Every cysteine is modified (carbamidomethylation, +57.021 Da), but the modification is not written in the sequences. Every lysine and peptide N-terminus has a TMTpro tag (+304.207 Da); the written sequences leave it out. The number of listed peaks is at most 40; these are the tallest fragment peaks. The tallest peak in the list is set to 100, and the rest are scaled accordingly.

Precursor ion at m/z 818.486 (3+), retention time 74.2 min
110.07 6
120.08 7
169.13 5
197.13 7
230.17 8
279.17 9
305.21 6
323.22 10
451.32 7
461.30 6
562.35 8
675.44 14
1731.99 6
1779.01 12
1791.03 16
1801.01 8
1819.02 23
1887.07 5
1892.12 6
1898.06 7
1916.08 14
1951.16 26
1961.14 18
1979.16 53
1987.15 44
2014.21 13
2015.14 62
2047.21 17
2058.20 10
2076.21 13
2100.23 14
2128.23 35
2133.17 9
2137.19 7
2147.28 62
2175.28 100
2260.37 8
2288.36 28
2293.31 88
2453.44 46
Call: GVTIPYRPKPSSSPVIF
Conf.: 0.99
Other candidates: none
Chemical formula: C103[13C]14H187N23[15N]4O29 | Share of listed intensity explained: 51% | Bonds covered: 8 of 16 | Precursor neutral mass: 2452.436 Da
Marked peaks: 120.08 F immonium; 279.17 y2; 305.21 intact tag; 461.30 b2; 562.35 b3; 675.44 b4; 1779.01 y13; 1892.12 b12; 1951.16 a13; 1961.14 b13-H2O; 1979.16 b13; 2058.20 b14-H2O; 2076.21 b14; 2147.28 a15; 2175.28 b15; 2260.37 a16; 2288.36 b16; 2453.44 precursor

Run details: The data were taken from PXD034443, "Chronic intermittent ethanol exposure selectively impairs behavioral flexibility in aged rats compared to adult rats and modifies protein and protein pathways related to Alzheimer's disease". Sampled organism(s): Rattus norvegicus. Conditions of this sample: material: hippocampus; time: aged (70 weeks old at start); tmt mix: ethanol gavage and water gavage rats; fraction: 20. Cleavage enzyme: trypsin. The instrument in this experiment was Q Exactive HF.